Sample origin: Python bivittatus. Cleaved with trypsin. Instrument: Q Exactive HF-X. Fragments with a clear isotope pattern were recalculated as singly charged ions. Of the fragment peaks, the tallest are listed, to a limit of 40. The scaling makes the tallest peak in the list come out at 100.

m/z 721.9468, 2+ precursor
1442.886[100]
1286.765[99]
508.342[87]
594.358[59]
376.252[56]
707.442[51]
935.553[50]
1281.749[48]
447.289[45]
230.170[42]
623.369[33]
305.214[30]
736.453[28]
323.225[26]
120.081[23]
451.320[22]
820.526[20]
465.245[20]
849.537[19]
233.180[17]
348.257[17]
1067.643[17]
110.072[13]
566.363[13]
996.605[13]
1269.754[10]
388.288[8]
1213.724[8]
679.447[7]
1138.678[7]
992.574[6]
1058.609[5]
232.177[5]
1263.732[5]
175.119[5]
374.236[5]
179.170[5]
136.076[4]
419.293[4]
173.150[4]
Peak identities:
y_1 +K(tmtpro)	451.320
y_2 +G	508.342
y_3 +D	623.369
y_4 +L	736.453
y_5 +L	849.537
y_6 +F	996.605
y_7 +A	1067.643
b_1 +(tmtpro)-A	376.252
b_2 +A	447.289
b_3 +F	594.358
b_4 +L	707.442
b_5 +L	820.526
b_6 +D	935.553
b_7 +G	992.574
a_1	348.257
a_2	419.293
a_3	566.363
a_4	679.447
p	1442.886
immonium F	120.081
cleaved tag	305.214
Proposed sequence: (tmtpro)-AAFLLDGK(tmtpro) (confident)
Chemical formula: C55[13C]14H113N11[15N]4O17
Theoretical neutral mass: 1441.8790 Da
Error: +0.0 ppm
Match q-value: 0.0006
Organism: Python bivittatus
Precursor neutral mass: 1441.879 Da
Residues the ladder does not order: none